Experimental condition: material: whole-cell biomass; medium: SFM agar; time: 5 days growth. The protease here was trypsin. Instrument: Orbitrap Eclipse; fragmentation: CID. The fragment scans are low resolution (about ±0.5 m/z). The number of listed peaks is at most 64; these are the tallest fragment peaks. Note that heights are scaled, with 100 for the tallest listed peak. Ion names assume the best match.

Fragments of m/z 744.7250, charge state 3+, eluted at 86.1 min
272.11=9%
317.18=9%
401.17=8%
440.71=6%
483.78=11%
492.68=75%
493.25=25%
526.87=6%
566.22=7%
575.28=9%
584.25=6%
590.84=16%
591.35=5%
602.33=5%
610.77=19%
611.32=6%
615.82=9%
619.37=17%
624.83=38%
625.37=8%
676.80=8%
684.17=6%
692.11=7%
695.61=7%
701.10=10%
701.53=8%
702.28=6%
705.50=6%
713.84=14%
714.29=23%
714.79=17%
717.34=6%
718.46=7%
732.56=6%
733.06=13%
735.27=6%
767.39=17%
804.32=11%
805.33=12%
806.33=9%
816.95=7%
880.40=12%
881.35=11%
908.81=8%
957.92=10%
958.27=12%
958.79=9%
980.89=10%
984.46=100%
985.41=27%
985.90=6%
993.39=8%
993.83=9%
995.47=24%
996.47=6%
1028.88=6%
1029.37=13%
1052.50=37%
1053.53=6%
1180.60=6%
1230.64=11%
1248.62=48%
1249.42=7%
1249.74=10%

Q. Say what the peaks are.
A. y2+ (272.11); y3+ (401.17); y8-H2O++ (483.78); y8++ (492.68); b8-H2O++ (566.22); b8++ (575.28); y10++ (590.84); b9-H2O++ (615.82); y11++ (619.37); b9++ (624.83); y12++ (676.80); b4+ (767.39); b12++ (816.95); b5+ (880.40); b15++ (980.89); y8+ (984.46); y8+ iso1 (985.41); b6+ (995.47); b6+ iso1 (996.47); b16++ (1029.37); b7+ (1052.50); b7+ iso1 (1053.53); y10+ (1180.60); b9-H2O+ (1230.64); b9+ (1248.62); b9+ iso1 (1249.42)

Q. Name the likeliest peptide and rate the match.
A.
1. [+304.2071]-IDYALDGPVPWTAQEPR - almost certain, 99%

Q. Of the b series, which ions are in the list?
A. b4, b5, b6, b7, b8, b9, b12, b15 and b16.

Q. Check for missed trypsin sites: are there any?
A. No site was missed.

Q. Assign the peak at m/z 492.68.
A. The peak at m/z 492.68 is assigned to y8++, which represents the last 8 residues (PWTAQEPR), charge 2+.